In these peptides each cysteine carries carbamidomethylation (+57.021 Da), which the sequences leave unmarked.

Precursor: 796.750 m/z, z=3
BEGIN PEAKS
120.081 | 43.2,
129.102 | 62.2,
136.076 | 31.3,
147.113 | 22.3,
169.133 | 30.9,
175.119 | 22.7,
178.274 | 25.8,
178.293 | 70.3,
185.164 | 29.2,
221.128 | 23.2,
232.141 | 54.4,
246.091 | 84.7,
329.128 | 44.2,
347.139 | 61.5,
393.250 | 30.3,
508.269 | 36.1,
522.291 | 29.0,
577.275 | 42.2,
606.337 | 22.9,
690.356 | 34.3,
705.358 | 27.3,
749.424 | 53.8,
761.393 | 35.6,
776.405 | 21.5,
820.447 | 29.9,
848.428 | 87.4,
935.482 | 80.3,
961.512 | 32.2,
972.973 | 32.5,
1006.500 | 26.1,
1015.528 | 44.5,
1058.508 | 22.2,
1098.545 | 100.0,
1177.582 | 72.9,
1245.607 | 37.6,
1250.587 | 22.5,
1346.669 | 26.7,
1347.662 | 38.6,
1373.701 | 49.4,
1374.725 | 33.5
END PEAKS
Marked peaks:
* 175.12 = y1
* 185.16 = a2
* 232.14 = y2
* 508.27 = b9(2+)
* 577.28 = y5
* 606.34 = b11(2+)
* 690.36 = y6
* 705.36 = b13-H2O(2+)
* 749.42 = b7
* 761.39 = y7
* 848.43 = y8
* 961.51 = y9
* 1015.53 = b9
* 1098.55 = b21-H2O(2+)
* 1177.58 = y11
* 1373.70 = y13
Match: VLQHSLAHEPVSELSALMVDGR (0.90)
Formula: C103H170N30O33S
Matched intensity: 44%
Bonds covered: 10 of 21
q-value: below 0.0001
Protein's organism: Mus musculus
Measured neutral mass: 2387.228 Da

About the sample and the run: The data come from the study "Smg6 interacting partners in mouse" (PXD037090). Species sampled: Mus musculus. Experimental condition: material: chromatoid body from testis; genotype: control (Smg6 floxed, Ngn3-Cre negative); extract: DDX4 immunoprecipitation (chromatoid body isolation). The digestion used trypsin. MS instrument: LTQ Orbitrap Elite | fragmentation: HCD.